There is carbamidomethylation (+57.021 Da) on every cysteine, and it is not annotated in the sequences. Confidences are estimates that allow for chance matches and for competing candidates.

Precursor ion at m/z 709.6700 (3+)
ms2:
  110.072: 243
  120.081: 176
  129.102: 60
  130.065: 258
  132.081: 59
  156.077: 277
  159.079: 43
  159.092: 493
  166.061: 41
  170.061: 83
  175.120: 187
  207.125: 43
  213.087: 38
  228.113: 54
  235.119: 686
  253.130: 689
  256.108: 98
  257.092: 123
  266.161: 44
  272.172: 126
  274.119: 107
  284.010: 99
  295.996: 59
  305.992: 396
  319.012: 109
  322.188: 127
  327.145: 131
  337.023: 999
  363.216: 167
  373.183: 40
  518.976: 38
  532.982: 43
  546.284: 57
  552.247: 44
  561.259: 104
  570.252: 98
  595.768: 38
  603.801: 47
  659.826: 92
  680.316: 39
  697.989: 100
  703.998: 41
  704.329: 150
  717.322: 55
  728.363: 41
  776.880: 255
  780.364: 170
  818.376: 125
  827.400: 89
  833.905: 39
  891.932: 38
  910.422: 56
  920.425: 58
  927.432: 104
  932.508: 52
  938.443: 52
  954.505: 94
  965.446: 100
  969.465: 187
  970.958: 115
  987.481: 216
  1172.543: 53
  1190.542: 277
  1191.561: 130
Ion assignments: 253.130 -> y_2 | 235.119 -> y_2-H2O | 159.092 -> imm W | 156.077 -> y_1 | 1190.542 -> y_10 | 776.880 -> y_13++ | 110.072 -> imm H | 120.081 -> imm F | 363.216 -> PHK internal | 327.145 -> b_3-H2O | 818.376 -> y_7 | 970.958 -> y_17++ | 274.119 -> b_2 | 927.432 -> y_16++ | 965.446 -> y_8 | 256.108 -> b_2-H2O | 570.252 -> y_5 | 659.826 -> y_11++ | 827.400 -> y_14++ | 920.425 -> b_8-NH3 | 717.322 -> y_6 | 1172.543 -> y_10-H2O | 266.161 -> HK internal | 552.247 -> y_5-H2O | 728.363 -> y_12++ | 703.998 -> p-NH3+++ | 595.768 -> y_10++ | 891.932 -> y_15++
Leading candidate: WSAETPHKPQFTFTSEPH 99%
PTMs: none | Elemental formula: C98H135N25O29 | Calculated mass: 2125.9858 Da | Intensity explained: 51% | Cleavages seen: 14 of 17 | Protein's organism: Homo sapiens

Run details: In terms of species, the sample is from Homo sapiens. Fragmentation = HCD.